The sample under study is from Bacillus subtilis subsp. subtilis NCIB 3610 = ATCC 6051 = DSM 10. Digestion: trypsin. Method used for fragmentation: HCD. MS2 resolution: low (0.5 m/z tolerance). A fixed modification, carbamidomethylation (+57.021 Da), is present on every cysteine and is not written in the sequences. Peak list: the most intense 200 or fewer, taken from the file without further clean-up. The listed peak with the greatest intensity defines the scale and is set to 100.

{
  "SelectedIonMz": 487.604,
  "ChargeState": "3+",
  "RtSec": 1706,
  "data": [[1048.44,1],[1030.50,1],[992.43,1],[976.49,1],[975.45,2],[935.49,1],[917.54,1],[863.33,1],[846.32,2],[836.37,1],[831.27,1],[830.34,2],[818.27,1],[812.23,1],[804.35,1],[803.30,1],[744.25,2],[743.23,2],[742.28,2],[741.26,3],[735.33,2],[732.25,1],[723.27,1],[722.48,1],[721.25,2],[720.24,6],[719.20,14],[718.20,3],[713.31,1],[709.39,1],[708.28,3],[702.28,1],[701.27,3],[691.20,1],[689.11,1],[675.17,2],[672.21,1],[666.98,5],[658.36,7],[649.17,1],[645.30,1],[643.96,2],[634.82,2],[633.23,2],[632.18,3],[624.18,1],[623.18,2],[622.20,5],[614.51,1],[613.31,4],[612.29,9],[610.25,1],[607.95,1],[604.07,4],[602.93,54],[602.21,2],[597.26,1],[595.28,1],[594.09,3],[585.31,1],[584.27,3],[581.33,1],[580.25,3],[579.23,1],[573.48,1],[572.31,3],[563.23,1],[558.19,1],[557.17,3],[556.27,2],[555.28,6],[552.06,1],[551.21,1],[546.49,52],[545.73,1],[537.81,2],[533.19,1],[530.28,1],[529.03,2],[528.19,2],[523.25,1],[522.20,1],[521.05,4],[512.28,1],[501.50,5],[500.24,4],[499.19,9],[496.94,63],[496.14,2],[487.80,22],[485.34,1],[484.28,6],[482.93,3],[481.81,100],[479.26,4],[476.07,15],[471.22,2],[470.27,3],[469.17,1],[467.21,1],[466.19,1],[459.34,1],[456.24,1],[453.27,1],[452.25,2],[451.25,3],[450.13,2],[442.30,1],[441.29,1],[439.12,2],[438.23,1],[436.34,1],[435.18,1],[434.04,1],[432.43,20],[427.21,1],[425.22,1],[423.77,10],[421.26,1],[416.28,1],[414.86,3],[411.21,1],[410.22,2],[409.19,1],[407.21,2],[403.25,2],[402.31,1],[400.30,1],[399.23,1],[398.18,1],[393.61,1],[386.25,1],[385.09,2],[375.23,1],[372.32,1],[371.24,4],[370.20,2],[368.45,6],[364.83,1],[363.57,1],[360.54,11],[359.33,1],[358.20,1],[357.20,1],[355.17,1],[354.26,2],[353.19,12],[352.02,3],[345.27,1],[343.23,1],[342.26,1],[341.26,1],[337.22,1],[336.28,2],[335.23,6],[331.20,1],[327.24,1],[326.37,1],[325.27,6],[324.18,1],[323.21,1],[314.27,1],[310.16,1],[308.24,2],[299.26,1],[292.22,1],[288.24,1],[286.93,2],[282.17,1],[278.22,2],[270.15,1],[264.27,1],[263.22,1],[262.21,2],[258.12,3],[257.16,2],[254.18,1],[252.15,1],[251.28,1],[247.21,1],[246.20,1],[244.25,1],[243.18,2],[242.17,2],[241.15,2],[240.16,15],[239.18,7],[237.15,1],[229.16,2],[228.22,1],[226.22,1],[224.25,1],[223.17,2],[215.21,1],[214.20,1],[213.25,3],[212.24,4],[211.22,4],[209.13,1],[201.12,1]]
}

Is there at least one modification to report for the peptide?
Nope.

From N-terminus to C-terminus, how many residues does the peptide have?
Residue count: 12.

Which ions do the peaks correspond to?
572.31 (y5), 368.45 (y6++ +Y), 432.43 (y7++ +Q), 496.94 (y8++ +E), 546.49 (y9++ +V), 602.93 (y10++ +L), 666.98 (y11++ +Q), 257.16 (b2 +QQ), 370.20 (b3 +L), 240.16 (b2-NH3), 353.19 (b3-NH3), 451.25 (b4-H2O), 229.16 (a2), 481.81 (prec-H2O+++), 354.26 (b3-NH3 13C), 573.48 (y5 13C)

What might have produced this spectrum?
QQLVEQYAGIRR (confident)

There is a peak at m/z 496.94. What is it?
The annotation at m/z 496.94 is y8++, which stands for the last 8 residues (EQYAGIRR), charge 2+.

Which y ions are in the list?
y5, y6, y7, y8, y9, y10 and y11.

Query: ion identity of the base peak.
m/z 481.81, ion prec-H2O+++, the whole peptide after loss of water.

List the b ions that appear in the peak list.
b2 and b3.